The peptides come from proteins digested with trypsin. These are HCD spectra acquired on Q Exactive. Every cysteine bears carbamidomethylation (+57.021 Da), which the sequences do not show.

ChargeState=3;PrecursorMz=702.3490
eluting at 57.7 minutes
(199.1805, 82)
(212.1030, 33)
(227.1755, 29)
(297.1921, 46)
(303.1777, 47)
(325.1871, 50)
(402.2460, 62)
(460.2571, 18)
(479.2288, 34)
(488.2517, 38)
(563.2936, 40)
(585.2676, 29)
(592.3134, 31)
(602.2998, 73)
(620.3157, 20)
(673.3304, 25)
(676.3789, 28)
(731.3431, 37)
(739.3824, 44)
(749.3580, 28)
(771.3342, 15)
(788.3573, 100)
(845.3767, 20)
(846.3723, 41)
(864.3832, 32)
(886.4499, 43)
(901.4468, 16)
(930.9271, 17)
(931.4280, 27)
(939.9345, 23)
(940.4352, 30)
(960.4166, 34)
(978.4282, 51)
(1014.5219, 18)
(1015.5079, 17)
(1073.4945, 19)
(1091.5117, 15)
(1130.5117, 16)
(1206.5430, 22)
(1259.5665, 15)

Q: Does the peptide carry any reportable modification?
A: Yes, modified as follows: dioxidation on W15.

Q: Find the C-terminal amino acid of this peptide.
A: Arginine, i.e. R.

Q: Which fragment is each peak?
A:
199.1805  a2+
402.2460  y3+
978.4282  y7+
325.1871  internal IPGG
303.1777  y2+
846.3723  y6-H2O+
488.2517  internal PGGIY
731.3431  y5-H2O+
960.4166  y7-H2O+
212.1030  internal PGG
864.3832  y6+
940.4352  y16++ M+1
227.1755  b2+
749.3580  y5+
931.4280  y16-NH3++
939.9345  y16++
1206.5430  y9+
620.3157  y4+
1073.4945  y8-H2O+
1014.5219  b10+
930.9271  y16-H2O++
1091.5117  y8+
1259.5665  y10-H2O+

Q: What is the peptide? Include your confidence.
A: IIPGGIYNADLNDEW(+31.99)VQR
Match probability: 0.90
Competing matches: nothing close

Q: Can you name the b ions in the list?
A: b2 and b10.

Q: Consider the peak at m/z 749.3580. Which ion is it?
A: Assignment for m/z 749.3580: y5+, i.e. the last 5 residues (EWVQR), charge 1+.

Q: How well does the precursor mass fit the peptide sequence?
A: The expected m/z is 702.3481, making the error +1.3 ppm.